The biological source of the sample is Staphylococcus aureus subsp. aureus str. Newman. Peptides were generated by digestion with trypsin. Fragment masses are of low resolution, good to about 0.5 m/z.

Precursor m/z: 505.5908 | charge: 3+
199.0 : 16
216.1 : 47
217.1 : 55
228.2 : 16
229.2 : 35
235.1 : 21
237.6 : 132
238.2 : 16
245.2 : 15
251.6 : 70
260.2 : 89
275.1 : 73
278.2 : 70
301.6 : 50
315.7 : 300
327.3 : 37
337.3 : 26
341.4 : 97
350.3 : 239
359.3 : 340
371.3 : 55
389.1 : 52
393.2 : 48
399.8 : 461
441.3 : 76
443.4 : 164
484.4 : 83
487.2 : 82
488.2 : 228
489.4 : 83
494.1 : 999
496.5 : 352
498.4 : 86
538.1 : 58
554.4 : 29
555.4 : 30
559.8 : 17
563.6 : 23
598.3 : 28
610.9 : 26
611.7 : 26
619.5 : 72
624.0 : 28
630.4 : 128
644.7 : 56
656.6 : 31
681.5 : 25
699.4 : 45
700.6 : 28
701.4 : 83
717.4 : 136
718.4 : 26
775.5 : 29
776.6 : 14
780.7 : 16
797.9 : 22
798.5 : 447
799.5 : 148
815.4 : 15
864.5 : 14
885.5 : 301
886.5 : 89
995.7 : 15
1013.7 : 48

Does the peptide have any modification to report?
No modification to report.

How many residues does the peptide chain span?
It contains 12 residues.

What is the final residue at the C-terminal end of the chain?
Lysine, written K.

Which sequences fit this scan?
HHNIQSPFLYMK
P(correct): 0.99
Other contenders: none in contention

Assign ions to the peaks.
260.2	y2-H2O
275.1	b2
278.2	y2
315.7	b5++
350.3	b6-H2O++
359.3	b6++
371.3	b3-H2O
389.1	b3
399.8	y6++
441.3	y3
443.4	y7++
484.4	b4-H2O
498.4	y8-H2O++
538.1	b9++
554.4	y4
619.5	b10++
630.4	b5
699.4	b6-H2O
701.4	y5
717.4	b6
718.4	b6 M+1
798.5	y6
799.5	y6 M+1
885.5	y7
886.5	y7 M+1
1013.7	y8

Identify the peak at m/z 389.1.
m/z 389.1, ion b3, the first 3 residues (HHN), charge 1+.

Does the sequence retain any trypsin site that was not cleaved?
Zero missed sites.

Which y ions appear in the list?
y2, y3, y4, y5, y6, y7 and y8.